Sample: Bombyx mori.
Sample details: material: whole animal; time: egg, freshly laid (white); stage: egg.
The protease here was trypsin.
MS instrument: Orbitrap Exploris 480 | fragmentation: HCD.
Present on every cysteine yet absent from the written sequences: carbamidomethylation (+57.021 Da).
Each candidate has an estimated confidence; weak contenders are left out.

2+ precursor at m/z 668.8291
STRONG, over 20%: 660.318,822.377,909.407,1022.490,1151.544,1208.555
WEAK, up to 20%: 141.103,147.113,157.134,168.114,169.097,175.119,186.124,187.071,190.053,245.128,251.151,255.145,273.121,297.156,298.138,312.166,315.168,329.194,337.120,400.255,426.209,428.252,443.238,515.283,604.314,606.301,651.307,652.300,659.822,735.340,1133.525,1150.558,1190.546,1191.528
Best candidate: KGELSSEYNGPR
Confidence in the match: 0.99
Alternative assignments: nothing close
Mods: none | Elemental formula: C56H89N17O21 | Calculated monoisotopic mass: 1335.6419 Da | Mass error: +1.3 ppm | Share of listed intensity explained: 88% | Protein's organism: Bombyx mori
Annotation:
* 168.114 = b2-H2O
* 169.097 = b2-NH3
* 175.119 = y1
* 186.124 = b2
* 187.071 = int(GE)
* 255.145 = y2-NH3
* 297.156 = b3-H2O
* 298.138 = b3-NH3
* 312.166 = y3-NH3
* 315.168 = b3
* 329.194 = y3
* 400.255 = a4
* 426.209 = y4-NH3
* 428.252 = b4
* 443.238 = y4
* 515.283 = b5
* 606.301 = y5
* 659.822 = precursor-H2O²⁺
* 660.318 = precursor-NH3²⁺
* 735.340 = y6
* 822.377 = y7
* 909.407 = y8
* 1022.490 = y9
* 1133.525 = y10-H2O
* 1151.544 = y10
* 1190.546 = y11-H2O
* 1191.528 = y11-NH3
* 1208.555 = y11